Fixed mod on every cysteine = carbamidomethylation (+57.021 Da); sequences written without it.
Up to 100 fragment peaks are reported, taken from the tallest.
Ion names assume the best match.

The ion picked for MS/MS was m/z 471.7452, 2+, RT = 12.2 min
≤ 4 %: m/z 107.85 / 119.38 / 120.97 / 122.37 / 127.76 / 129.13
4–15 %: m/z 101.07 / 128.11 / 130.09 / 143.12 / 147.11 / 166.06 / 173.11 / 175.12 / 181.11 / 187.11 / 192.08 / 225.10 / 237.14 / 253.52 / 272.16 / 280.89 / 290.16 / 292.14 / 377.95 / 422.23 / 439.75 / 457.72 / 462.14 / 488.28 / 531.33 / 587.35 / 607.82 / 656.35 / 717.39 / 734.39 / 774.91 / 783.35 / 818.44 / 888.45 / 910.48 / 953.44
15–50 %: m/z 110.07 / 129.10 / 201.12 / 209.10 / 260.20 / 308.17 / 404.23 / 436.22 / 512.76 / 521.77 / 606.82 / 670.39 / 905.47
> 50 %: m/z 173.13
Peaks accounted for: 175.12 = y1 | 488.28 = y4 | 587.35 = y5 | 734.39 = y6 | 436.22 = y7^2 | 209.10 = b2 | 670.39 = y6-CH4SO | 404.23 = y7-CH4SO^2 | 292.14 = b3-CH4SO | 181.11 = a2 | 439.75 = p-CH4SO^2 | 110.07 = imm(H)
Peptide candidates:
- AHM(+15.99)VELAR | very strong, 99%
Mods: oxidation on M3; Chemical formula: C39H67N13O12S; Theoretical neutral mass: 941.4753 Da; Explained intensity: 28%; Cleavages seen: 5 of 7; From protein: Glutamate 5-kinase (proB, Q9KPT8); Position in protein: 33-40
Probable co-eluting peptide: TVAVHSTADRDLK, charge 3, m/z 471.59; its peaks: 147.11 = y1 | 201.12 = b2 | 260.20 = y2 | 272.16 = b3 | 531.33 = y4 | 717.39 = y6 | 818.44 = y7 | 905.47 = y8

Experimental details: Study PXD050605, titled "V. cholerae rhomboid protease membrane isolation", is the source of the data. The sample material stems from Vibrio cholerae O1 biovar El Tor str. N16961. Conditions of this sample: strain: N16961; material: membrane fraction; fraction: gel band 10. Digestion protease: trypsin. Data acquired on Orbitrap Fusion Lumos.